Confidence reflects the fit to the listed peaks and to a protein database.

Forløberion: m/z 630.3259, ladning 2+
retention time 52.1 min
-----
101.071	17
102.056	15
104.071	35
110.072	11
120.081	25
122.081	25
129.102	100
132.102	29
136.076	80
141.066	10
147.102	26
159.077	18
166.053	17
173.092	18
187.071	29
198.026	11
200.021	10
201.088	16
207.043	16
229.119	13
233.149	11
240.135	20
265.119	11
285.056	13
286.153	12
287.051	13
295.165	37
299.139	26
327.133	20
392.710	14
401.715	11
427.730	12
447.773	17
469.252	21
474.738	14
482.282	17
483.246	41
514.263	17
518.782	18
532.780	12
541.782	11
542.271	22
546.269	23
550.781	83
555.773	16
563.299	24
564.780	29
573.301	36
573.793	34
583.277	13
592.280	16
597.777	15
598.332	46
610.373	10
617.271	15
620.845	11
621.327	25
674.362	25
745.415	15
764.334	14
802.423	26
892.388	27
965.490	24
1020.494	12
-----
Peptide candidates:
- REM(ox)LKQYYI [very high]
Calculated mass: 1258.6380 Da; Error: -0.6 ppm; Explained intensity: 30%; Bonds covered: 6 of 8; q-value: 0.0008; Source protein: Cytochrome b5 type B (CYB5B, O43169); Position in protein: 88-96; Order taken from the database: R1-E2, M3-L4
Peak labels:
132.102 → y1
295.165 → y2
286.153 → b2
546.269 → b4
674.362 → b5
802.423 → b6
401.715 → b6^2
965.490 → b7
483.246 → b7^2
564.780 → b8^2
392.710 → b6-H2O^2
474.738 → b7-NH3^2
555.773 → b8-H2O^2
621.327 → precursor-H2O^2
101.071 → imm(Q)
102.056 → imm(E)
136.076 → imm(Y)

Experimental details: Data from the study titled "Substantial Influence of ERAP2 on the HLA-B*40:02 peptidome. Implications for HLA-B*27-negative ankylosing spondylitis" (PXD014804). Organism: Homo sapiens. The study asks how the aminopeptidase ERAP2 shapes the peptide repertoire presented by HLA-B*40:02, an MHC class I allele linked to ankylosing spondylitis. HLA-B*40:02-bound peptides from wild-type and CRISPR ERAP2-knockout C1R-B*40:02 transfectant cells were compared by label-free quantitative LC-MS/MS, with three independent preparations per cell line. Take into account that no protease digestion was applied to these peptides. Fragmentation: HCD; instrument: Q Exactive.